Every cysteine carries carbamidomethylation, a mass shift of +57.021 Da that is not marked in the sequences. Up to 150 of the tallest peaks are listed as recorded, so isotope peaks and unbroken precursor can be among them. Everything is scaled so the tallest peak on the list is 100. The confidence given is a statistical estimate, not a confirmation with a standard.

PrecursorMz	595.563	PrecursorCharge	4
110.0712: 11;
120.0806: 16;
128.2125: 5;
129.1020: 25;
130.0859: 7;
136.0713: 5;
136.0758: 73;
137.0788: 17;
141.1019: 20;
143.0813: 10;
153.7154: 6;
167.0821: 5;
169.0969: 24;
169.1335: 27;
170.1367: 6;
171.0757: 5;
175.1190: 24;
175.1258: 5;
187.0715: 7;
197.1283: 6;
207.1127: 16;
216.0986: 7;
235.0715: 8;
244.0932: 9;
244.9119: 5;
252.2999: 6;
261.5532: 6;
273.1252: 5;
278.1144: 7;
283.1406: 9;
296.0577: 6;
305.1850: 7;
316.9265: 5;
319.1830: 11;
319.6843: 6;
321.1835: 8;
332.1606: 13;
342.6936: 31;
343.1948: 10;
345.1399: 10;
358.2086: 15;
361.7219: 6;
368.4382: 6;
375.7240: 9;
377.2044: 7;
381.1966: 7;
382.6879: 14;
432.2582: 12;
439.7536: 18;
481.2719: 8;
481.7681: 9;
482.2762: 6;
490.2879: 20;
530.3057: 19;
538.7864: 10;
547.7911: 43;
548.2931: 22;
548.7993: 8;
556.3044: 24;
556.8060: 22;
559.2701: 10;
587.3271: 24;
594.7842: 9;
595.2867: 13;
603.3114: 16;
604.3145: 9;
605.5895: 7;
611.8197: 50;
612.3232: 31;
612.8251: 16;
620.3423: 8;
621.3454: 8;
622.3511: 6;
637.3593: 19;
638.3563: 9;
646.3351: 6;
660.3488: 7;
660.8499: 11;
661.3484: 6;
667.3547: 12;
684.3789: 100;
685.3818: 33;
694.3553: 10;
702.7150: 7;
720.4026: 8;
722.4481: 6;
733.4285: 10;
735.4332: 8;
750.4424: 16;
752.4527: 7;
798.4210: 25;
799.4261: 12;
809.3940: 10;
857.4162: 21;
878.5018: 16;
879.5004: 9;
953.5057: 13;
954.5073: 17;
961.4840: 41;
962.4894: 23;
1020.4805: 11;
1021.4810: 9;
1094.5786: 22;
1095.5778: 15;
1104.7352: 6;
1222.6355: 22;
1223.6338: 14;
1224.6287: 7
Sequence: (+26.02)-RGHLFLQTDQPVYNPGQQVR
Confidence: moderate, 75%
Observed mass: 2378.223 Da
Fragment ions: 110.07 imm. H | 120.08 imm. F | 136.08 imm. Y | 137.08 imm. Y+i | 169.13 PV-CO internal | 170.14 PV-CO internal+i | 175.12 y1 | 197.13 PV internal | 216.10 DQ-CO internal | 244.09 DQ internal | 278.11 YN internal | 283.14 PGQ internal | 319.18 b5(2+) | 319.68 b5(2+)+i | 342.69 y6(2+) | 343.19 y6(2+)+i | 345.14 QTD internal | 375.72 b6(2+) | 377.20 b3 | 439.75 b7(2+) | 481.27 b8-H2O(2+) | 481.77 b8-NH3(2+) | 490.29 b4 | 530.31 y4 | 538.79 b9-H2O(2+) | 547.79 b9(2+) | 548.29 b9(2+)+i | 548.80 b9(2+)+2i | 587.33 y5 | 603.31 b10-NH3(2+) | 611.82 b10(2+) | 612.32 b10(2+)+i | 612.83 b10(2+)+2i | 637.36 b5 | 660.35 b11(2+) | 660.85 b11(2+)+i | 661.35 b11(2+)+2i | 667.35 y6-NH3 | 684.38 y6 | 685.38 y6+i | 722.45 a6 | 750.44 b6 | 798.42 y7 | 799.43 y7+i | 878.50 b7 | 879.50 b7+i | 961.48 y8 | 962.49 y8+i | 1094.58 b9 | 1095.58 b9+i | 1222.64 b10 | 1223.63 b10+i | 1224.63 b10+2i

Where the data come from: Protease used: trypsin. Data were collected on Q Exactive.